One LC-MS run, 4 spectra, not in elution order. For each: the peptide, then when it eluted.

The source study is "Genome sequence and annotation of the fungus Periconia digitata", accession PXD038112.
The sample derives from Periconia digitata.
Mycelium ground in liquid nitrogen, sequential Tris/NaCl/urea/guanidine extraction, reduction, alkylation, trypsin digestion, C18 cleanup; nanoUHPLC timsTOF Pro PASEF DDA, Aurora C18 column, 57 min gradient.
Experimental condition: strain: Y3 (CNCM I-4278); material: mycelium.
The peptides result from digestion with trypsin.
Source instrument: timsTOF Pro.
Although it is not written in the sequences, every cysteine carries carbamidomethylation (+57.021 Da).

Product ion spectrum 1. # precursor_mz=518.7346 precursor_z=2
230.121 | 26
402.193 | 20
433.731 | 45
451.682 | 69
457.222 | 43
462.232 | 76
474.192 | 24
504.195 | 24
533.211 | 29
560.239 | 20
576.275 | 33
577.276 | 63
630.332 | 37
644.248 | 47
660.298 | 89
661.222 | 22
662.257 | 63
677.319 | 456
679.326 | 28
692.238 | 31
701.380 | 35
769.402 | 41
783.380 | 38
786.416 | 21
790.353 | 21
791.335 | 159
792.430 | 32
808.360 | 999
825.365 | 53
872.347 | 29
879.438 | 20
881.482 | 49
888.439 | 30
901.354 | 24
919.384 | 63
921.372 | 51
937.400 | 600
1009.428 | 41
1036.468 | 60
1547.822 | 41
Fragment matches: 462.23 (y3 +WEK) | 576.28 (y4 +N) | 677.32 (y5 +T) | 808.36 (y6 +M) | 937.40 (y7 +E) | 660.30 (y5-NH3) | 790.35 (y6-H2O) | 791.34 (y6-NH3) | 919.38 (y7-H2O) | 872.35 (b7-H2O) | 1036.47 (precursor) | 533.21 (internal-MTNW)
Match: VEMTNWEK [0.99]
RT: 16.8 min

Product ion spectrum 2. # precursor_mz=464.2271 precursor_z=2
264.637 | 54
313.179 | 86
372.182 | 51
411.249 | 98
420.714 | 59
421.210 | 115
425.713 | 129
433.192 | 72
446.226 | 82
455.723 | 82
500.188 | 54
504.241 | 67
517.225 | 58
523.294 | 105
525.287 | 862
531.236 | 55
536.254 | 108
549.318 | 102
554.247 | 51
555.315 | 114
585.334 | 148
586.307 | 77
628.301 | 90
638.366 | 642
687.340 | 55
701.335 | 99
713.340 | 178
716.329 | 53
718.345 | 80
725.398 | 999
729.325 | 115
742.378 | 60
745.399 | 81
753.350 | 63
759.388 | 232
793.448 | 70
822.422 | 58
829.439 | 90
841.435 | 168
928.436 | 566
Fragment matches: 411.25 (y3 +VHR) | 525.29 (y4 +N) | 638.37 (y5 +L) | 725.40 (y6 +S) | 420.71 (y7²⁺ +D) | 517.23 (b5) | 753.35 (b7 +VH) | 822.42 (y7-H2O) | 455.72 (precursor-NH3²⁺)
Match: SDSLNVHR [0.99]
RT: 0.8 min

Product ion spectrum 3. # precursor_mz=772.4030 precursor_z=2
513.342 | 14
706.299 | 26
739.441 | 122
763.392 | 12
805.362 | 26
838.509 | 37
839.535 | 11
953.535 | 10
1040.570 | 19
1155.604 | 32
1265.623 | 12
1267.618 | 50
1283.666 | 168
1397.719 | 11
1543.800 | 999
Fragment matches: 513.34 (y4) | 739.44 (y6 +PE) | 838.51 (y7 +V) | 953.54 (y8 +D) | 1040.57 (y9 +S) | 1155.60 (y10 +D) | 1283.67 (y11 +Q) | 706.30 (b6) | 805.36 (b7 +V) | 1265.62 (y11-H2O) | 763.39 (precursor-H2O²⁺) | 1543.80 (precursor)
Match: FIQDSDVPEPIKR [0.99]
RT: 21.4 min

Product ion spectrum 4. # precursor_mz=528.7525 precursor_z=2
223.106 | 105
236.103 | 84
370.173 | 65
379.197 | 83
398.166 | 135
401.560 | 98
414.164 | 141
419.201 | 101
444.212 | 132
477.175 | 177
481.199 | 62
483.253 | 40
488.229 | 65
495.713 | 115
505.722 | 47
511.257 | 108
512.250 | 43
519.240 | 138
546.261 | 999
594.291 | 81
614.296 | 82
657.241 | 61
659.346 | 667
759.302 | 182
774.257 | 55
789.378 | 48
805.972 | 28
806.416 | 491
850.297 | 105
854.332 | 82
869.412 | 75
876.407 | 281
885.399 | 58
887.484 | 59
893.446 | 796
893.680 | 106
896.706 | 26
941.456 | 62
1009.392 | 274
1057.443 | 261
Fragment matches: 546.26 (y5) | 659.35 (y6 +I) | 806.42 (y7 +F) | 893.45 (y8 +S) | 398.17 (b3 +YSF) | 511.26 (b4 +I) | 789.38 (y7-NH3) | 876.41 (y8-NH3) | 223.11 (a2) | 370.17 (a3)
Match: YSFIQADGR [0.99]
RT: 20.3 min